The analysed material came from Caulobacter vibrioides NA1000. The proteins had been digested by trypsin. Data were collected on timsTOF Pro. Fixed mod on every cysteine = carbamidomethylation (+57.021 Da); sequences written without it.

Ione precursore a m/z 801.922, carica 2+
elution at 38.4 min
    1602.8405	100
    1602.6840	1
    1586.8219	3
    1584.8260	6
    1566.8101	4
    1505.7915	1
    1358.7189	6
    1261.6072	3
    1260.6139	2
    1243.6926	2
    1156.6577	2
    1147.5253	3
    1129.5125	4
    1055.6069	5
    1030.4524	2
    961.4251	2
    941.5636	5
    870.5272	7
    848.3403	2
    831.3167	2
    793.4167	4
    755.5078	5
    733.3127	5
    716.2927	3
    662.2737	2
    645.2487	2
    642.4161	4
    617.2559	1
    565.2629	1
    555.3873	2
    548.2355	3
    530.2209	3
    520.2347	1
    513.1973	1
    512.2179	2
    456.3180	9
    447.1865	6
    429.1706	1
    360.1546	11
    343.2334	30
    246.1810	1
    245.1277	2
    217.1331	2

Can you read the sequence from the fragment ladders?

The precursor at m/z 801.922 with charge 2+ has a neutral mass of 1601.829 Da.

y series read C-terminus first; origin at water plus a proton (19.018):
y2 246.1810: +227.1632 = a mass that would fit K + V
y3 343.2334: +97.0524 = P
y4 456.3180: +113.0846 = L/I
y5 555.3873: +99.0693 = V
y6 642.4161: +87.0288 = S
y7 755.5078: +113.0917 = L/I
y8 870.5272: +115.0194 = D
y9 941.5636: +71.0364 = A
y10 1055.6069: +114.0433 = N
y11 1156.6577: +101.0508 = T
y12 1243.6926: +87.0349 = S
y13 1358.7189: +115.0263 = D
y14 1505.7915: +147.0726 = F
Difference between MH+ and the last y ion: 97.05 = P

From a start of one proton (1.007), the b ions read from the N-terminal end:
b2 245.1277: +244.1204 = a mass that would fit F + P, or L/I + M
b3 360.1546: +115.0269 = D
b4 447.1865: +87.0319 = S
b5 548.2355: +101.0490 = T
b6 662.2737: +114.0382 = N
b7 733.3127: +71.0390 = A
b8 848.3403: +115.0276 = D
b9 961.4251: +113.0848 = L/I
b11 1147.5253: +186.1002 = a mass that would fit S + V
b12 1260.6139: +113.0886 = L/I
Subtracting water and the last b ion from MH+: 324.21 = residues left unassigned

Partial sequence: PFDSTNADLSVLP(227.1632 Da). L = Leu or Ile.

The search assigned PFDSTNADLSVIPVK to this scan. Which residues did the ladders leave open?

Gap 227.1632 -> VK (227.163)
Peptide mass: 1601.830 Da (calculated).

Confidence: high, 99%
Peaks accounted for: 246.1810 [y(2)]; 343.2334 [y(3)]; 456.3180 [y(4)]; 555.3873 [y(5)]; 642.4161 [y(6)]; 755.5078 [y(7)]; 870.5272 [y(8)]; 941.5636 [y(9)]; 1055.6069 [y(10)]; 1156.6577 [y(11)]; 1243.6926 [y(12)]; 1358.7189 [y(13)]; 1505.7915 [y(14)]; 245.1277 [b(2)]; 360.1546 [b(3)]; 447.1865 [b(4)]; 548.2355 [b(5)]; 662.2737 [b(6)]; 733.3127 [b(7)]; 848.3403 [b(8)]; 961.4251 [b(9)]; 1147.5253 [b(11)]; 1260.6139 [b(12)]; 429.1706 [b(4)-H2O]; 530.2209 [b(5)-H2O]; 645.2487 [b(6)-NH3]; 716.2927 [b(7)-NH3]; 831.3167 [b(8)-NH3]; 1030.4524 [b(10)-H2O]; 1129.5125 [b(11)-H2O]; 217.1331 [a(2)]; 793.4167 [parent-NH3(2+)]; 1602.8405 [parent]; 1261.6072 [b(12) M+1]